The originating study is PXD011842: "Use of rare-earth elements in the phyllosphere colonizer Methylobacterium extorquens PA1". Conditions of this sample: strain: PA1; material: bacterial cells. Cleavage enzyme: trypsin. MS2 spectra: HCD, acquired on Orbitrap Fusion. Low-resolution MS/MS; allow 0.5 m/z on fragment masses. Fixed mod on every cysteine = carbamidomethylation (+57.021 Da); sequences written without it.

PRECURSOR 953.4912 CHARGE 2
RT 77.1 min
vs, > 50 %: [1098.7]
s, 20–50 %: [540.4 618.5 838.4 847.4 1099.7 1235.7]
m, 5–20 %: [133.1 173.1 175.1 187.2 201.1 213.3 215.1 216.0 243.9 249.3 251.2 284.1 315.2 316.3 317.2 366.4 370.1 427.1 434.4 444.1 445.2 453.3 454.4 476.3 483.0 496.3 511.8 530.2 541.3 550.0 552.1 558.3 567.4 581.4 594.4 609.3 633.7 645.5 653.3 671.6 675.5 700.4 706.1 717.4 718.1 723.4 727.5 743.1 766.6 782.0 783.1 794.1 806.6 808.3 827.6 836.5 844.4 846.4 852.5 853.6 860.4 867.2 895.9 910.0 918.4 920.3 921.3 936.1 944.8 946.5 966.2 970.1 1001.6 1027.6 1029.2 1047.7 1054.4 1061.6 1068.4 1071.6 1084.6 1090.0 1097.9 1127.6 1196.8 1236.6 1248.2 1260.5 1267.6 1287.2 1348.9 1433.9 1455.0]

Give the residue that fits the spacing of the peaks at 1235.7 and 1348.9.
The match is leucine or isoleucine (L/I): gap 113.2, residue mass 113.1.

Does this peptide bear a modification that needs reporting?
Negative.

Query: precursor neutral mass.
Using (m/z − 1.00728) × 2, the mass is 1904.968 Da.

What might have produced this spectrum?
DVETLIHPYTNLSTFR (prob. 99%)

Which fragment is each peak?
ion	m/z
y9	1098.7
y10	1235.7
y7	838.4
b5-18	540.4
y9 iso1	1099.7
y10(2+)	618.5
y14(2+)	846.4
a2	187.2
b4	445.2
y10 iso1	1236.6
parent-18(2+)	944.8
b7	808.3
b2	215.1
y13(2+)	782.0
b5	558.3
y8	1001.6
b4-18	427.1
b6	671.6
y9(2+)	550.0
b5-18 iso1	541.3
y1	175.1
y11	1348.9
a5	530.2
a3	316.3
b9	1068.4
b6-18	653.3